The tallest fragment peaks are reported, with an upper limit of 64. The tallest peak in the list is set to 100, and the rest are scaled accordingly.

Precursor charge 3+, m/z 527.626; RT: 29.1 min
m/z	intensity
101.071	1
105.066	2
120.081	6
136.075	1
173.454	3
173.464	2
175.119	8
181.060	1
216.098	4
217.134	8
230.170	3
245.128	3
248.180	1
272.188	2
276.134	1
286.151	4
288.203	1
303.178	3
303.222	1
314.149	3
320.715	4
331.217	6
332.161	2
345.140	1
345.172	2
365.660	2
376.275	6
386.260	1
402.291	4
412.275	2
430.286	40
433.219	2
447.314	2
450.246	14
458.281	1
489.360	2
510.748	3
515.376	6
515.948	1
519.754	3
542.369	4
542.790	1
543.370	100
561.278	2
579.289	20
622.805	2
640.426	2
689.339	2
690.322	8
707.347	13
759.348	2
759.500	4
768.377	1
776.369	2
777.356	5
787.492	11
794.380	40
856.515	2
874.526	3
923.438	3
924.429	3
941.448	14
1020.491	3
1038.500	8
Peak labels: [(543.370, "b3"), (794.380, "y6"), (430.286, "b2"), (579.289, "y4"), (450.246, "y3"), (941.448, "y7"), (707.347, "y5"), (787.492, "b5"), (690.322, "y5-NH3"), (1038.500, "y8"), (175.119, "y1"), (217.134, "int. PF-CO"), (331.217, "b1"), (120.081, "imm(F)"), (515.376, "a3"), (777.356, "y6-NH3"), (759.500, "a5"), (286.151, "y2-NH3"), (402.291, "a2"), (216.098, "int. SQ"), (303.178, "y2"), (923.438, "y7-H2O"), (924.429, "y7-NH3"), (314.149, "int. PFS-H2O"), (230.170, "cleaved tag"), (245.128, "int. PF"), (1020.491, "y8-H2O"), (874.526, "b6"), (519.754, "y8++"), (510.748, "y8-H2O++"), (776.369, "y6-H2O"), (856.515, "b6-H2O"), (332.161, "int. PFS"), (345.172, "y5-H2O++"), (412.275, "b2-H2O"), (433.219, "y3-NH3"), (640.426, "b4"), (561.278, "y4-H2O"), (689.339, "y5-H2O"), (345.140, "int. SQE"), (101.071, "imm(Q)"), (276.134, "int. FQ"), (303.222, "a1")]
Interpretation: [TMT6plex]-TVLPFSQEFQR
Estimated confidence: almost certain
Other possibilities: none
Modifications: a TMT 6/10/11-plex tag on the N-terminus | Monoisotopic mass: 1579.8561 Da | Explained intensity: 90% | Bond coverage: 10 of 10 | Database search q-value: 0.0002 | From protein: Cytoplasmic FMR1-interacting protein 1 (CYFIP1, Q7L576) | Position in protein: 867-877 | Measured neutral mass: 1579.856 Da

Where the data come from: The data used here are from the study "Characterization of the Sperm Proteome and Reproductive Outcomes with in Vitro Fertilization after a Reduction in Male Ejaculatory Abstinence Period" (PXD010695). Source species: Homo sapiens. Recorded for this sample: material: sperm from semen; clinical group: normal. Proteins were proteolysed with trypsin. Run on Orbitrap Fusion, fragmented with HCD.